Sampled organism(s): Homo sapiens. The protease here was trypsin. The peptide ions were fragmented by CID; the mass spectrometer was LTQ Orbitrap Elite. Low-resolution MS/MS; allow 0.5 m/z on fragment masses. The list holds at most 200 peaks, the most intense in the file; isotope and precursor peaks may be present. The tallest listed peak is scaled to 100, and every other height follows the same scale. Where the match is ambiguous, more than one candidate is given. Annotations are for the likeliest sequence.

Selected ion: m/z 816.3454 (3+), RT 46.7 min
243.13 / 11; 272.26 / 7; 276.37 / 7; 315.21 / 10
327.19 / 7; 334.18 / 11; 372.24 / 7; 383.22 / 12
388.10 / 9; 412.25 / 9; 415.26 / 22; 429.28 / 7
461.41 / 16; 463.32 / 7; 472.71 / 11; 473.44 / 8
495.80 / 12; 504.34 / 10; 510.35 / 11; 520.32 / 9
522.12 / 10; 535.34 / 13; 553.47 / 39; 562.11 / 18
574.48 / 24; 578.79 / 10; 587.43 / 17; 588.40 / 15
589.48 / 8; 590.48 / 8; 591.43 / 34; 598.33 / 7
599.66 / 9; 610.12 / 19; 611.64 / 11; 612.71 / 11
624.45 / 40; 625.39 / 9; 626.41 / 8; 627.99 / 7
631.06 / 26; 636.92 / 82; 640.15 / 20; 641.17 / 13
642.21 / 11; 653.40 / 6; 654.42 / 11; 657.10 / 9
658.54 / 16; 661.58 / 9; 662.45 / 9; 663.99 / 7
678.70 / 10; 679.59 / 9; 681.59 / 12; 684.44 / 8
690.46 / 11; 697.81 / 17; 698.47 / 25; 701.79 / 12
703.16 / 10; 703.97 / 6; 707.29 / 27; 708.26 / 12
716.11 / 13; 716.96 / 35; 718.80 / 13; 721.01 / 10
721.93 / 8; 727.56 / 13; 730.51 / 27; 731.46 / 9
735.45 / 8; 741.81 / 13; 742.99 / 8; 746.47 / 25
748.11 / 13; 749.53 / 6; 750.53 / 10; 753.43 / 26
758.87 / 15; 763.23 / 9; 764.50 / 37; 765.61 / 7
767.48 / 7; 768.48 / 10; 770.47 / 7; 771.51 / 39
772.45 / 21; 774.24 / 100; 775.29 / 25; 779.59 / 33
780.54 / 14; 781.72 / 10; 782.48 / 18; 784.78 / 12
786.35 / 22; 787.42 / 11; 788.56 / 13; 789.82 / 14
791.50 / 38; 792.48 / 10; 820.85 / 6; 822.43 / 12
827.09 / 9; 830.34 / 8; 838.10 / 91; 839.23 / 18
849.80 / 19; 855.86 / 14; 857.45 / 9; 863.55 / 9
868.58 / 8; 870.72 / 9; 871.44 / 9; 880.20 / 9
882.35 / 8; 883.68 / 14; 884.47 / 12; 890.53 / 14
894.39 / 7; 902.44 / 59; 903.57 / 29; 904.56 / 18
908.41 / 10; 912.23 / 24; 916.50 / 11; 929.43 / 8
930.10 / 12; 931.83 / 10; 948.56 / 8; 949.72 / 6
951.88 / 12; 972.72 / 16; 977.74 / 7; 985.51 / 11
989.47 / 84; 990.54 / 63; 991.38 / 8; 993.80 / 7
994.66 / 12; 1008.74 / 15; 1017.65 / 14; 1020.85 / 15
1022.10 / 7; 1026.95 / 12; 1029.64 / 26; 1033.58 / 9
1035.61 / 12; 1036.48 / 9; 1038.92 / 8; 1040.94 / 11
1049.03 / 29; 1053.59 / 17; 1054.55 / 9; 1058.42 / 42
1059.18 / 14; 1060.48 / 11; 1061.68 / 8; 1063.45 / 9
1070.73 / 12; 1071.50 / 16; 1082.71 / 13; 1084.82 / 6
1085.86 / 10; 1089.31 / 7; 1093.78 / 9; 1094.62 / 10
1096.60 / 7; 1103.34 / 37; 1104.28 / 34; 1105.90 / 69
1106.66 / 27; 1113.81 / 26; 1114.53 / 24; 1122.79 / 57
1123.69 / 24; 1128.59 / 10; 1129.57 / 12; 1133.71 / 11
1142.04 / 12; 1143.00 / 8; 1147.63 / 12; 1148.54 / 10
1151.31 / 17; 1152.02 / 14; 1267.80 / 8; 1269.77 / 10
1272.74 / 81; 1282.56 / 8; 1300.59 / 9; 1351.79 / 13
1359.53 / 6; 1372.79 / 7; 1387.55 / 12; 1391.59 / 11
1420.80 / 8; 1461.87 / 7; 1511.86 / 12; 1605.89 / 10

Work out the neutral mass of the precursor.
The neutral mass is 2446.014 Da, from (m/z − 1.00728) × 3.

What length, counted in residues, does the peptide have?
21 amino acid residues.

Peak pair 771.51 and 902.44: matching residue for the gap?
Between the peaks lies a gap of 130.93, matching methionine (M), for which the residue mass is 131.04.

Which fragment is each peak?
461.41 [y4+], 624.45 [y5+], 771.51 [y6+], 902.44 [y7+], 989.47 [y8+], 1060.48 [y9+], 1147.63 [y10+], 574.48 [y10++], 654.42 [y11++], 1029.64 [y18++], 1103.34 [y19++], 243.13 [b2+], 553.47 [b4+], 681.59 [b5+], 1053.59 [b9+], 1300.59 [b11+], 1058.42 [b18++], 1122.79 [b19++], 372.24 [b3-H2O+], 1035.61 [b9-H2O+], 764.50 [b14-H2O++], 625.39 [y5+ isotope], 772.45 [y6+ isotope], 903.57 [y7+ isotope], 990.54 [y8+ isotope], 1036.48 [b9-H2O+ isotope], 1054.55 [b9+ isotope], 1061.68 [y9+ isotope], 1148.54 [y10+ isotope]

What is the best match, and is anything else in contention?
ELFYKADGESC(+57.02)SASMM(+15.99)YQEGK
Est. probability: 95%

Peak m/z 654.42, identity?
The ion y11++ gives the peak at m/z 654.42; it corresponds to the last 11 residues (CSASMMYQEGK), charge 2+.

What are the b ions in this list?
b2, b4, b5, b9, b11, b18 and b19.

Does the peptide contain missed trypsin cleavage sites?
1: after K5.

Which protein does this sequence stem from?
Antithrombin-III (SERPINC1, P01008), residues 269 to 289.